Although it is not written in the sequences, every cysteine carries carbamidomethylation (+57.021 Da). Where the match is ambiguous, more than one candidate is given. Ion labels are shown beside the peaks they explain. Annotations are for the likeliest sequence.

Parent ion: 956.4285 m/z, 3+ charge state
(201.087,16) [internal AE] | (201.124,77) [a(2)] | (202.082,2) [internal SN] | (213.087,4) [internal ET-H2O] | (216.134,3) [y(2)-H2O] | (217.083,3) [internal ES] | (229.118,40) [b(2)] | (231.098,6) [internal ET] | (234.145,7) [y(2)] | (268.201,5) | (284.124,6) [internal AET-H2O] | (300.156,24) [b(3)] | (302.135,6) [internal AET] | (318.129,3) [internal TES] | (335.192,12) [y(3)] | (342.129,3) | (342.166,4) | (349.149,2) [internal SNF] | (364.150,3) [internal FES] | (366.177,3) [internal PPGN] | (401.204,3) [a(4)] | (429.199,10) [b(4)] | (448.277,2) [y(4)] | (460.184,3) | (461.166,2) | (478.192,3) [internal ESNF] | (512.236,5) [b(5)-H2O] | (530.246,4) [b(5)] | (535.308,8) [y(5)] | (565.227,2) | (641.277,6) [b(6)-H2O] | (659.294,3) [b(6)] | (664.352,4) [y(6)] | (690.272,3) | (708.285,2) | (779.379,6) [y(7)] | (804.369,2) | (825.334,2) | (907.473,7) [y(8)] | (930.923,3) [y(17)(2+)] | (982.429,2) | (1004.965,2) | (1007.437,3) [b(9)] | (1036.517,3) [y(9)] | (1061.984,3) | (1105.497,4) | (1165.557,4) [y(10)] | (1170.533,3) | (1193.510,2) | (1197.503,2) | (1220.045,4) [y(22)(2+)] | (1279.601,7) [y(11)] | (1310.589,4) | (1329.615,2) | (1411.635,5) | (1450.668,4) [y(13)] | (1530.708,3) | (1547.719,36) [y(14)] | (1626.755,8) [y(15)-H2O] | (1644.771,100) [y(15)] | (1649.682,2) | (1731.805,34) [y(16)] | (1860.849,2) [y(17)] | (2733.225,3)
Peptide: DIAETESNFESPPGNNEEKDESLTSK (confidence 99%)
Calculated mass: 2866.2628 Da
Backbone bonds with an ion: 20 of 25
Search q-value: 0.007
Measured neutral mass: 2866.264 Da

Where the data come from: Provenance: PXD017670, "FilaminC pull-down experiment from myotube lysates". The sample: organism: Mus musculus; strain: C2 myotubes; material: myotube lysate pull-down eluate (gel band). Digestion protease: trypsin. For these measurements the instrument was Q Exactive. Fragments with a clear isotope pattern were recalculated as singly charged ions.